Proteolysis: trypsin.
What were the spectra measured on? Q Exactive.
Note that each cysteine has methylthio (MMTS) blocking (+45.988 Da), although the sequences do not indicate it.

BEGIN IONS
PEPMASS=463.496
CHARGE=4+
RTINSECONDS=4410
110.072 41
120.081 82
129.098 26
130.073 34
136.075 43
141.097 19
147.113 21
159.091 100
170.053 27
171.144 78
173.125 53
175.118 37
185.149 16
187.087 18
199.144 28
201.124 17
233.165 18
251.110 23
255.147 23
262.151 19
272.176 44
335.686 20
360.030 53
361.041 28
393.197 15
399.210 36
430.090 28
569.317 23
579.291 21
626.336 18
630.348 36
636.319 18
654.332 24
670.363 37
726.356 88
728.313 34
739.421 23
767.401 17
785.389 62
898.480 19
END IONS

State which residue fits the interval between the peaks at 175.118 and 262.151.
Measured gap 87.033 versus residue mass 87.032: a match to serine (S).

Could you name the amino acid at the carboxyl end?
R, that is, arginine.

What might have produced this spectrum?
GGTNRPAIWIDTGIHSR
Confidence in the match: 99%
Other candidates: none in contention

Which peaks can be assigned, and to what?
ion	m/z
y1	175.118
y2	262.151
y3	399.210
y5	569.317
y6	670.363
y6 2+	335.686
y7	785.389
y7 2+	393.197
y8	898.480
b7	654.332
y11-NH3 2+	626.336
b7-H2O	636.319
immonium H	110.072
immonium W	159.091